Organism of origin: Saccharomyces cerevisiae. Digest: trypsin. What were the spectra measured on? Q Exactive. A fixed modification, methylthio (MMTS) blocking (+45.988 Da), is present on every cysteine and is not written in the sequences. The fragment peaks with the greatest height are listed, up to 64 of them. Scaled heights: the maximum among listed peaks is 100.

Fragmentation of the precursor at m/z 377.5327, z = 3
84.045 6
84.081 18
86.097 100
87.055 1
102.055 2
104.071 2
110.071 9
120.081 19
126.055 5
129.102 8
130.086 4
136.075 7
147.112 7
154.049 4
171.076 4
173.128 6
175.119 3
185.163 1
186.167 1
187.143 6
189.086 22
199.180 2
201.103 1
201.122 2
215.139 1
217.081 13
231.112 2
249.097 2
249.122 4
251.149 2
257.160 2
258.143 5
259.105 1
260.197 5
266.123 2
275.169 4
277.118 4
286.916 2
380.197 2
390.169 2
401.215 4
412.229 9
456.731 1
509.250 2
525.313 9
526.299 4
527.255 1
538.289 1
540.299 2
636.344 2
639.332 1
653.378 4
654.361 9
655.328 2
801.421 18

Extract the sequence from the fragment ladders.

Precursor record: m/z 377.5327 | charge 3+ | neutral mass 1129.576 Da.

y series, C-terminal end first, starting from the mass of water plus a proton (19.018):
y1 147.112: +128.094 = K
y2 275.169: +128.057 = Q
y3 412.229: +137.060 = H
y4 525.313: +113.084 = L/I
y5 654.361: +129.048 = E
y6 801.421: +147.060 = F
The last y ion falls 329.16 short of MH+, which corresponds to an open gap

What the steps support is {329.16}FELHQK; they leave the rest open. Any L could be I.

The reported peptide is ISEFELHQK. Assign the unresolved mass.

Gap 329.16 -> ISE (329.159)
Peptide mass: 1129.577 Da (calculated).

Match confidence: 99%
Peaks accounted for:
imm. E-18 84.045
imm. K-17 84.081
imm. L/I 86.097
imm. E 102.055
imm. H 110.071
imm. F 120.081
y1-18 129.102
y1-17 130.086
y1 147.112
a2 173.128
int SE-28 189.086
b2 201.122
int SE 217.081
int EF-28 249.122
int LH 251.149
y2-18 257.160
y2-17 258.143
int EF-18 259.105
int HQ 266.123
y2 275.169
int EF 277.118
y6^2 401.215
y3 412.229
y7-18^2 456.731
y8^2 509.250
y4 525.313
int FELH 527.255
y5-18 636.344
y5 654.361
y6 801.421